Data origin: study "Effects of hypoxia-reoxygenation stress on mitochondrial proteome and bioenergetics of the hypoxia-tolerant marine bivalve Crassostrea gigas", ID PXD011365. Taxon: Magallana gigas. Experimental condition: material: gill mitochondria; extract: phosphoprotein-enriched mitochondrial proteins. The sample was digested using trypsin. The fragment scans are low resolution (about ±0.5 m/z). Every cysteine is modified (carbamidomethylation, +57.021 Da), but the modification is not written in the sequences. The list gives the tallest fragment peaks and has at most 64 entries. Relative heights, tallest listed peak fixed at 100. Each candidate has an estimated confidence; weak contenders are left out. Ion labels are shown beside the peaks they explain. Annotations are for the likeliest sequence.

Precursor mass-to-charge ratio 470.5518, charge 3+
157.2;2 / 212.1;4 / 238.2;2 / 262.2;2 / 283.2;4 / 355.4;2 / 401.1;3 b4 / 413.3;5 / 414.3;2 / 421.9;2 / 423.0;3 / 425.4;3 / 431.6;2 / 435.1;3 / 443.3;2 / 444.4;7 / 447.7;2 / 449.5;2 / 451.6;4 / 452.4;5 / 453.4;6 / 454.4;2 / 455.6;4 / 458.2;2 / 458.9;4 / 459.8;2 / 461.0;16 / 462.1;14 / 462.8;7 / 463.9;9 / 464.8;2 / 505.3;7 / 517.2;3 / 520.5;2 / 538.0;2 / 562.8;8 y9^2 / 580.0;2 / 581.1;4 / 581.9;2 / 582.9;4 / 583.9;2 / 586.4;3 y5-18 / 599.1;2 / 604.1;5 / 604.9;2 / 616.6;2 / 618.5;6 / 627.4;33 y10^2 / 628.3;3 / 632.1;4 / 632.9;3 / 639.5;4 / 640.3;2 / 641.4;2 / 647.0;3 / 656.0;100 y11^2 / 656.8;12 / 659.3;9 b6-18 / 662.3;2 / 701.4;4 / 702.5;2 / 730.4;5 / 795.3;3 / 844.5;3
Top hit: VGEDFEEVDKDK
Est. probability: 0.99
Modifications: none | Molecular formula: C60H92N14O25 | Monoisotopic mass: 1408.6358 Da | Bond coverage: 4 of 11 | Precursor neutral mass: 1408.634 Da | Residues the ladder does not order: F5-K12